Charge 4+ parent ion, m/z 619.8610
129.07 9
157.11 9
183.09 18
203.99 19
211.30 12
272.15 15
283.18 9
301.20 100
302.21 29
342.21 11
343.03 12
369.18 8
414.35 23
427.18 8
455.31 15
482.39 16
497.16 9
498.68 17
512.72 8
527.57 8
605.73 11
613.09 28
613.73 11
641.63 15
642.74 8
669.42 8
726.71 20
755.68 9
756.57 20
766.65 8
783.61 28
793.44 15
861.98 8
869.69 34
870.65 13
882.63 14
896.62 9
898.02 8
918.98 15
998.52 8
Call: VGDPIMIGKKPTGTLVLDNLLPGK
ID confidence: confident, 99%
Calculated mass: 2475.4135 Da
Mass error: +0.6 ppm
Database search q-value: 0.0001
Organism: Methylorubrum extorquens
Measured neutral mass: 2475.415 Da
Ion assignments:
129.07 9 ?
157.11 9 b2
183.09 18 ?
203.99 19 ?
211.30 12 ?
272.15 15 b3
283.18 9 ?
301.20 100 y3
302.21 29 ?
342.21 11 ?
343.03 12 ?
369.18 8 b4
414.35 23 y4
427.18 8 ?
455.31 15 ?
482.39 16 b5
497.16 9 ?
498.68 17 ?
512.72 8 ?
527.57 8 y5
605.73 11 ?
613.09 28 ?
613.73 11 ?
641.63 15 y6
642.74 8 ?
669.42 8 ?
726.71 20 ?
755.68 9 ?
756.57 20 y7
766.65 8 ?
783.61 28 b8 or y15++
793.44 15 y23+++
861.98 8 ?
869.69 34 y8
870.65 13 y8 iso1
882.63 14 ?
896.62 9 ?
898.02 8 ?
918.98 15 b18++
998.52 8 y19++

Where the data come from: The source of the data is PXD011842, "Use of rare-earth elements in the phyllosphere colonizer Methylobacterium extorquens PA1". The origin of the sample is Methylorubrum extorquens PA1. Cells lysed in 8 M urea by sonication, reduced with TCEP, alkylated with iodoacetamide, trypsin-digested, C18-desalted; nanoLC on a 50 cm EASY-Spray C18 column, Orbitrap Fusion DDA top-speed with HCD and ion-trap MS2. Experimental condition: strain: PA1; material: bacterial cells. Digestion: trypsin. Instrument = Orbitrap Fusion; fragmentation = HCD. Low-resolution MS/MS; allow 0.5 m/z on fragment masses.